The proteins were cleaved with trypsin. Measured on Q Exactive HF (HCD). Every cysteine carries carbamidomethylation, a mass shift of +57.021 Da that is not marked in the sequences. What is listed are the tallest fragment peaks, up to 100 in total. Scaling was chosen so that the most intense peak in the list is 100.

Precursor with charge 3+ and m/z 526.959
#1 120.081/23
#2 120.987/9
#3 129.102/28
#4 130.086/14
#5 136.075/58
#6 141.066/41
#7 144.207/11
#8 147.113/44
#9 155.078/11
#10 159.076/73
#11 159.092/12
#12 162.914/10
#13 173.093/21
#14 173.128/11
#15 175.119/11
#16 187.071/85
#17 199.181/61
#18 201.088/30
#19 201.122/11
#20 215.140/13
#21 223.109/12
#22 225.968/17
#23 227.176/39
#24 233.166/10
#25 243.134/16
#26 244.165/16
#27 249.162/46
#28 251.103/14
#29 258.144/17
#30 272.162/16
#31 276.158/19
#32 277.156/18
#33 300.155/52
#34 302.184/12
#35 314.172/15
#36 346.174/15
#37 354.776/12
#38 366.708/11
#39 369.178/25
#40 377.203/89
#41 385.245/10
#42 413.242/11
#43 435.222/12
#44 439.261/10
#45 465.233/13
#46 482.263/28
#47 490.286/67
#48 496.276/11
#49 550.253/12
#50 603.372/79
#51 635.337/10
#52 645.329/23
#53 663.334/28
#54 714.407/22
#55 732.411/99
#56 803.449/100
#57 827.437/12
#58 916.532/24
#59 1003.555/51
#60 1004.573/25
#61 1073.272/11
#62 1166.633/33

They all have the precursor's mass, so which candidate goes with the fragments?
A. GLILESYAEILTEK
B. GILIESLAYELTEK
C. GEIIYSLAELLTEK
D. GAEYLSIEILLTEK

Select C (GEIIYSLAELLTEK). Matched b and y ions per candidate: 9 for A, 4 for B, 16 for C and 6 for D.

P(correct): 99%
Ion assignments: 129.102 -> y1-18; 130.086 -> y1-17; 136.075 -> Imm-Y; 147.113 -> y1; 159.076 -> a2; 173.093 -> int AE-28; 173.128 -> int SL-28; 187.071 -> b2; 199.181 -> int II-28; 201.088 -> int AE; 201.122 -> int SL; 215.140 -> int LT; 223.109 -> int YS-28; 227.176 -> int II; 243.134 -> int EI; 249.162 -> int IY-28; 251.103 -> int YS; 258.144 -> y2-18; 272.162 -> a3; 276.158 -> y2; 277.156 -> int IY; 300.155 -> b3; 302.184 -> y5^2; 314.172 -> int LAE; 366.708 -> y6^2; 377.203 -> y3; 385.245 -> a4; 413.242 -> b4; 435.222 -> int YSLA; 490.286 -> y4; 603.372 -> y5; 635.337 -> a6; 645.329 -> b6-18; 663.334 -> b6; 714.407 -> y6-18; 732.411 -> y6; 803.449 -> y7; 916.532 -> y8; 1003.555 -> y9; 1166.633 -> y10